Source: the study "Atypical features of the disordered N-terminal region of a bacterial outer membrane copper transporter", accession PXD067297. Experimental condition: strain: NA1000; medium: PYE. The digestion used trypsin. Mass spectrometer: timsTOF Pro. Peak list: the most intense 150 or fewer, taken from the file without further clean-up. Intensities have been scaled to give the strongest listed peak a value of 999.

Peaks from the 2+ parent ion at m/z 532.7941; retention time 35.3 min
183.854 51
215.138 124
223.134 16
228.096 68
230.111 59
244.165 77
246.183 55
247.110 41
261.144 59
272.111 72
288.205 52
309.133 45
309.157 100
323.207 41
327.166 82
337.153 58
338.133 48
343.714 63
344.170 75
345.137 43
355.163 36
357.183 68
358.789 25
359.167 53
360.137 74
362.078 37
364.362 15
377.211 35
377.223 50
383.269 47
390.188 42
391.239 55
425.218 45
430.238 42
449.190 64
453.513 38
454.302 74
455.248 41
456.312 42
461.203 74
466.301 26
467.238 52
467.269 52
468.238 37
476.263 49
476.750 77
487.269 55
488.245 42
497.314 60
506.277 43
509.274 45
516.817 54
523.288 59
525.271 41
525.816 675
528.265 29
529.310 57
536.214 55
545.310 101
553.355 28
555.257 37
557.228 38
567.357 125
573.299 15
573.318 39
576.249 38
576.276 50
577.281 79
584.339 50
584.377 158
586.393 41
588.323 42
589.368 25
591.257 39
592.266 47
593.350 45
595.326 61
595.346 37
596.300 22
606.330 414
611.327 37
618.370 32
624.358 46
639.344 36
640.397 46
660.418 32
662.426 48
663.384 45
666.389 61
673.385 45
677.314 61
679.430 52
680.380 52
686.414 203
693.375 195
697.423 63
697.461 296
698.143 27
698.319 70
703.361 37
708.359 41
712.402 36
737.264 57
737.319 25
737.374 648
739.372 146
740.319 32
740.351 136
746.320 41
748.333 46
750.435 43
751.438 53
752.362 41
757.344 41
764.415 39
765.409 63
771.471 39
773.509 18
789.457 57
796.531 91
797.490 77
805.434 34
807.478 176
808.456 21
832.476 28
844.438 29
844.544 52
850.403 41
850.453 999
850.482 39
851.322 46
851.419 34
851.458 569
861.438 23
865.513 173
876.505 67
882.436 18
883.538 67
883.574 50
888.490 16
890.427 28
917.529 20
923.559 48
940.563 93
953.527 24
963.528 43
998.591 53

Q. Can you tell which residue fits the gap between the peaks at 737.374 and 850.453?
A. Measured gap 113.079 versus residue mass 113.084: a match to leucine or isoleucine (L/I).

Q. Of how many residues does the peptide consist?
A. 9 residues in total.

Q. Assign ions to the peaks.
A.
377.223  y3
606.330  y5
737.374  y6
850.453  y7
963.528  y8
215.138  b2
487.269  y4-H2O
488.245  y4-NH3
588.323  y5-H2O

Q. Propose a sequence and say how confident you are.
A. TLIMTQVMK (99%)

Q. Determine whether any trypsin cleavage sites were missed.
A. Zero.

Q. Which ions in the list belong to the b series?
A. b2.

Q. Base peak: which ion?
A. The annotation at m/z 850.453 is y7, which stands for the last 7 residues (IMTQVMK), charge 1+.